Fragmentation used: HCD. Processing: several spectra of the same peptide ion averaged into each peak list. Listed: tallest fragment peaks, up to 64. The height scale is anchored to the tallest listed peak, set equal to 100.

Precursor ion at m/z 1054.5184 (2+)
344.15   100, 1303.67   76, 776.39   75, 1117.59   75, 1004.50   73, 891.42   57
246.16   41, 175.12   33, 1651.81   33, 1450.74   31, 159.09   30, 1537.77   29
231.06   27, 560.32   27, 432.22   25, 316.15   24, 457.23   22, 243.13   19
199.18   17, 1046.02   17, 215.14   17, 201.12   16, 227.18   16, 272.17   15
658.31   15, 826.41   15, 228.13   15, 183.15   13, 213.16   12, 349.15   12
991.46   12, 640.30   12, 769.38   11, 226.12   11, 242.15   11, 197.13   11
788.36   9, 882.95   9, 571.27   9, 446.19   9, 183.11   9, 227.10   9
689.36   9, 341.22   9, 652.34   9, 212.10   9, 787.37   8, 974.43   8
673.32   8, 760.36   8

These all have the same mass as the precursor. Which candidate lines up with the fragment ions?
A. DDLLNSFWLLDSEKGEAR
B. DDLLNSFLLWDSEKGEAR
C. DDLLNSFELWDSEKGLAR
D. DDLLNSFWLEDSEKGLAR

A

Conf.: very strong, 99%
Assignments: [(344.15, "b3"), (1303.67, "y11"), (776.39, "y7"), (1117.59, "y10"), (1004.50, "y9"), (891.42, "y8"), (246.16, "y2"), (175.12, "y1"), (1651.81, "y14"), (1450.74, "y12"), (159.09, "imm(W)"), (1537.77, "y13"), (231.06, "b2"), (560.32, "y5"), (432.22, "y4"), (316.15, "a3"), (457.23, "b4"), (199.18, "int(LL-CO)"), (1046.02, "parent-NH3++"), (227.18, "int(LL)"), (658.31, "b6"), (826.41, "y14++"), (228.13, "int(LN)"), (349.15, "int(NSF)"), (991.46, "b8"), (640.30, "b6-H2O"), (769.38, "y13++"), (788.36, "b7-NH3"), (882.95, "y15++"), (571.27, "b5"), (689.36, "y6"), (341.22, "int(LLN)"), (652.34, "y11++"), (787.37, "b7-H2O"), (974.43, "b8-NH3")]